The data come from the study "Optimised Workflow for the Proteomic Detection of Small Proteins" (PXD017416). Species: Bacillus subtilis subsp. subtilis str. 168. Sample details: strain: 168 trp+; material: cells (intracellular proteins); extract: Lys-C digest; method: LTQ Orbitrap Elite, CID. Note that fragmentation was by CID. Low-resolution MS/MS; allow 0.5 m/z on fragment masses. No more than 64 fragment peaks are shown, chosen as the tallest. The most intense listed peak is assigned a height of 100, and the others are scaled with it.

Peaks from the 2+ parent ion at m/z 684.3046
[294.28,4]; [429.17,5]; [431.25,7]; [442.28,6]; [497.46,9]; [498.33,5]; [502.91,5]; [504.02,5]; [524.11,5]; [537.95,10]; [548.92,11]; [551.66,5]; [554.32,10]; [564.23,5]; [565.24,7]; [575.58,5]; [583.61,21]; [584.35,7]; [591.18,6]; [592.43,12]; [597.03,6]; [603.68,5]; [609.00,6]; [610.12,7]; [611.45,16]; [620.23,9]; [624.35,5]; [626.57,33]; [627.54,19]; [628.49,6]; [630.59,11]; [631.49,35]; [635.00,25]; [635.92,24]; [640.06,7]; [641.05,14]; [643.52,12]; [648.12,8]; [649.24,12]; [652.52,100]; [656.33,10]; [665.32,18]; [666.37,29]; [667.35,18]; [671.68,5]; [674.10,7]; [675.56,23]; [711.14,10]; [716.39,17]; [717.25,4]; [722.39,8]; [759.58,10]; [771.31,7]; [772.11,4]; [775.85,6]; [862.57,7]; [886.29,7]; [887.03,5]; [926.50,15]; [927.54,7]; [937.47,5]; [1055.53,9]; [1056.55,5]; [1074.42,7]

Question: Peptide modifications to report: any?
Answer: Yes, modified as follows: oxidation on M6.

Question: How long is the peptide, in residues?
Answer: Peptide length = 11 residues.

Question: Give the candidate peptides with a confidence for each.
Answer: PSQEGM[+15.9949]YQHFK 99%

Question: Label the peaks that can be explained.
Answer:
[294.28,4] y2; [429.17,5] unknown; [431.25,7] y3; [442.28,6] b4; [497.46,9] unknown; [498.33,5] unknown; [502.91,5] unknown; [504.02,5] unknown; [524.11,5] unknown; [537.95,10] b9++; [548.92,11] unknown; [551.66,5] unknown; [554.32,10] unknown; [564.23,5] unknown; [565.24,7] unknown; [575.58,5] unknown; [583.61,21] unknown; [584.35,7] unknown; [591.18,6] unknown; [592.43,12] y9++; [597.03,6] unknown; [603.68,5] unknown; [609.00,6] unknown; [610.12,7] unknown; [611.45,16] b10++; [620.23,9] unknown; [624.35,5] unknown; [626.57,33] unknown; [627.54,19] unknown; [628.49,6] unknown; [630.59,11] unknown; [631.49,35] unknown; [635.00,25] unknown; [635.92,24] unknown; [640.06,7] unknown; [641.05,14] unknown; [643.52,12] unknown; [648.12,8] unknown; [649.24,12] unknown; [652.52,100] unknown; [656.33,10] unknown; [665.32,18] unknown; [666.37,29] unknown; [667.35,18] unknown; [671.68,5] unknown; [674.10,7] unknown; [675.56,23] precursor-H2O++; [711.14,10] unknown; [716.39,17] unknown; [717.25,4] unknown; [722.39,8] y5; [759.58,10] unknown; [771.31,7] unknown; [772.11,4] unknown; [775.85,6] unknown; [862.57,7] unknown; [886.29,7] unknown; [887.03,5] unknown; [926.50,15] y7; [927.54,7] y7 isotope; [937.47,5] b8; [1055.53,9] y8; [1056.55,5] unknown; [1074.42,7] b9

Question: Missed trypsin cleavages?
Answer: Zero missed sites.

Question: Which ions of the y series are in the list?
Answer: y2, y3, y5, y7, y8 and y9.

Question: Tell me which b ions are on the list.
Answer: b4, b8, b9 and b10.